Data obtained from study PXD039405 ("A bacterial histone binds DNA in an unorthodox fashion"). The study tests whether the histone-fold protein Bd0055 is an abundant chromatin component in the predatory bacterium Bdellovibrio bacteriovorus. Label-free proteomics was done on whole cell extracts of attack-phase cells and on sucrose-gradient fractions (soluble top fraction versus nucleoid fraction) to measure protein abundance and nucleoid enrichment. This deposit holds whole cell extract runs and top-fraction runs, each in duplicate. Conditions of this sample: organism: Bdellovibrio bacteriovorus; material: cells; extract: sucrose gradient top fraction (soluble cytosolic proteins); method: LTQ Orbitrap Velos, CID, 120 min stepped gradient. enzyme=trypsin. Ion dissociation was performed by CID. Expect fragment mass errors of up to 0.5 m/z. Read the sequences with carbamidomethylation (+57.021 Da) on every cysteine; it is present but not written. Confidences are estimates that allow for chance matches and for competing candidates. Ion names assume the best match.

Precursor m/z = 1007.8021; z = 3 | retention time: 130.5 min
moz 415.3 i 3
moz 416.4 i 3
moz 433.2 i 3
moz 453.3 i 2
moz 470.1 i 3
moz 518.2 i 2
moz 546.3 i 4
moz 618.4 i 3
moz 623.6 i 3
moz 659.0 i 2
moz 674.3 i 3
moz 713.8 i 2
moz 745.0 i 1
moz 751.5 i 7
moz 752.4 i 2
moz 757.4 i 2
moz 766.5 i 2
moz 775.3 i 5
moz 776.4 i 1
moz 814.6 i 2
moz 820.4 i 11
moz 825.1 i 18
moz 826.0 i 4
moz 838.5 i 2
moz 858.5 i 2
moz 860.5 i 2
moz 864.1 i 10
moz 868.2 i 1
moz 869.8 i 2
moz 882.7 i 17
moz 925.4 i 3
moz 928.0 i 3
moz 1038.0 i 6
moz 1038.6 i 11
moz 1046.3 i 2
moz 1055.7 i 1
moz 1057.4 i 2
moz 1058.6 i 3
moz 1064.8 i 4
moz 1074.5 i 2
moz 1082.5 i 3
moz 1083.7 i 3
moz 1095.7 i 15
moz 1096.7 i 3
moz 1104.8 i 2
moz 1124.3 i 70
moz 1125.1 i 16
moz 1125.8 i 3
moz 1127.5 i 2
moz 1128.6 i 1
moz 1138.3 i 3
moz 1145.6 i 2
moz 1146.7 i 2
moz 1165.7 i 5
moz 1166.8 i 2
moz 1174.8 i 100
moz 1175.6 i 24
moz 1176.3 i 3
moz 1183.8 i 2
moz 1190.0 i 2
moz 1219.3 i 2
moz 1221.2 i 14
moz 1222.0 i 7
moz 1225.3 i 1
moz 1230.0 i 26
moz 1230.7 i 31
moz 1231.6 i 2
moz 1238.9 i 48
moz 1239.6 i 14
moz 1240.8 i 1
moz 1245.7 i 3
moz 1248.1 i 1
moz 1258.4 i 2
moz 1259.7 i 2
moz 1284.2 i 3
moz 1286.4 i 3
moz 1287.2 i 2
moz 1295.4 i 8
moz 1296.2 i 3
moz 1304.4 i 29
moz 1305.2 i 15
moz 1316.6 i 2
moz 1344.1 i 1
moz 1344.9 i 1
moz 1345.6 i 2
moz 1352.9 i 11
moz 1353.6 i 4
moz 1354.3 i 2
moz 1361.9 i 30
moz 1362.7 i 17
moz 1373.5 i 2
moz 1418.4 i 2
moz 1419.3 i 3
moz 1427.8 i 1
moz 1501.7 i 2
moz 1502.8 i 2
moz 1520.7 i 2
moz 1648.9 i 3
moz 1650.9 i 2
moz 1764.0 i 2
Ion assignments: y5 = 618.4, y7 = 820.4, y9 = 1082.5, y10 = 1245.7, y11^2+ = 659.0, y13^2+ = 751.5, y14 = 1648.9, y14^2+ = 825.1, y15^2+ = 882.7, y18^2+ = 1038.0, y19^2+ = 1095.7, y20^2+ = 1124.3, y21^2+ = 1174.8, y22^2+ = 1238.9, y23^2+ = 1304.4, y24^2+ = 1361.9, y25^2+ = 1418.4, b4 = 415.3, b5 = 546.3, b6 = 674.3, b7 = 775.3, b10 = 1046.3, b11 = 1145.6, b13 = 1373.5, y24-18^2+ = 1352.9, y23-18^3+ or y23-17^3+ = 864.1, y22-18^2+ or y22-17^2+ = 1230.0, b7 13C = 776.4, b11 13C = 1146.7
Best candidate: ADIDMQTGDVVLDFGQAYFDSDSDRLK [99%]
Calculated monoisotopic mass: 3020.3709 Da | Mass error: +4.5 ppm | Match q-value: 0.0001 | Precursor neutral mass: 3020.384 Da | Order not shown by the fragments: A1-D2, G15-Q16, F19-D20, S21-D22, S23-K27